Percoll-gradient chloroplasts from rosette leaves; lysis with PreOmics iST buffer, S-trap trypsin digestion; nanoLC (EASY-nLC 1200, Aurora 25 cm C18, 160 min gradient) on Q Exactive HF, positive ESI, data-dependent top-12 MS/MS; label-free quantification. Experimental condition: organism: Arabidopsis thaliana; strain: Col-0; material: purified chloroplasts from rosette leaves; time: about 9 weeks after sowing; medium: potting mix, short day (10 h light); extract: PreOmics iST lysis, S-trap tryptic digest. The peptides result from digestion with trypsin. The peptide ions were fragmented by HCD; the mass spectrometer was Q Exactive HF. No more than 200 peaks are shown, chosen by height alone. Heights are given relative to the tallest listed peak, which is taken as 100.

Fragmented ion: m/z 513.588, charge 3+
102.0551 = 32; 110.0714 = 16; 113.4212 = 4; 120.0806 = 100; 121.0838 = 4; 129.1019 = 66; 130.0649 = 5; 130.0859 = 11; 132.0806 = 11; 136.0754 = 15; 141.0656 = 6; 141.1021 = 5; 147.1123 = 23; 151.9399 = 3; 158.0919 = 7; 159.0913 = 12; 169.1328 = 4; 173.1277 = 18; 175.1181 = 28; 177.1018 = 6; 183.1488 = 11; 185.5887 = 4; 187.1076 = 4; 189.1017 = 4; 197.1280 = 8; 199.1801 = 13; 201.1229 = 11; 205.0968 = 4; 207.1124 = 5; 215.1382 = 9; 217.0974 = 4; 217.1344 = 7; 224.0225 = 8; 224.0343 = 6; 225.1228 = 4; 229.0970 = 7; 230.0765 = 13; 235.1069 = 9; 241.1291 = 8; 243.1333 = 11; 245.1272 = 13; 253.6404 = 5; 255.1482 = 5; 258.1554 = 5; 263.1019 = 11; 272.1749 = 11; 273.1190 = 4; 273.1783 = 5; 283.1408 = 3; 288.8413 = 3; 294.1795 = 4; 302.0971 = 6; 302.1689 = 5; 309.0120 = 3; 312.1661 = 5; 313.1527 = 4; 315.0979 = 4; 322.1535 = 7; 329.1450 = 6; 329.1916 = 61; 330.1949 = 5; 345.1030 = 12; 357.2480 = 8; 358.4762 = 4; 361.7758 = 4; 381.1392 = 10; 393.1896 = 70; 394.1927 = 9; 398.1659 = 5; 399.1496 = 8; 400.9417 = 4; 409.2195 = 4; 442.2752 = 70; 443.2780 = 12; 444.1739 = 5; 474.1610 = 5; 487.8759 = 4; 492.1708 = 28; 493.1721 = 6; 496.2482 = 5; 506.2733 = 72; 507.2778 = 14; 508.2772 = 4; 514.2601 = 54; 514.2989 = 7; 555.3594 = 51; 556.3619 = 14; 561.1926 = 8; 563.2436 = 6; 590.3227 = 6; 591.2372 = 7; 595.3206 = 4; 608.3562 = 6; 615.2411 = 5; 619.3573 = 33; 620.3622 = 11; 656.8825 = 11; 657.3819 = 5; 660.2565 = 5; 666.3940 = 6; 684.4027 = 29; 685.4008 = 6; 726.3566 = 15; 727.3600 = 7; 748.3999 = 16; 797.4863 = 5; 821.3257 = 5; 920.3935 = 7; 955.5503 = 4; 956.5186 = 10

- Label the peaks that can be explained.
  - y1 +R, 175.1181
- y2 +M(ox), 322.1535
- y3 +A, 393.1896
- y4 +I, 506.2733
- y4++, 253.6404
- y5 +I, 619.3573
- y6 +E, 748.3999
- b2 +FD, 263.1019
- b4 +ND, 492.1708
- b5 +V, 591.2372
- b8 +SLE, 920.3935
- y1-NH3, 158.0919
- y2-CH4SO, 258.1554
- y3-CH4SO, 329.1916
- y4-CH4SO, 442.2752
- y4-NH3++, 245.1272
- y5-CH4SO, 555.3594
- y6-CH4SO, 684.4027
- y7-CH4SO, 797.4863
- b4-H2O, 474.1610
- b6-H2O, 660.2565
- a2, 235.1069
- a5, 563.2436
- internal NDV, 329.1450
- internal DND, 345.1030
- internal DNDV, 444.1739
- immonium E, 102.0551
- immonium F, 120.0806
- immonium F M+1, 121.0838
- y3-CH4SO M+1, 330.1949
- y3 M+1, 394.1927
- y4-CH4SO M+1, 443.2780
- b4 M+1, 493.1721
- y4 M+1, 507.2778
- y4 M+2, 508.2772
- y5-CH4SO M+1, 556.3619
- y5 M+1, 620.3622
- y6-CH4SO M+1, 685.4008

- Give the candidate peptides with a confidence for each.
  FDNDVSLEIIAM(ox)R (prob. 0.99)

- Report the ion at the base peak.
  m/z 120.0806 = immonium F; the immonium ion of phenylalanine.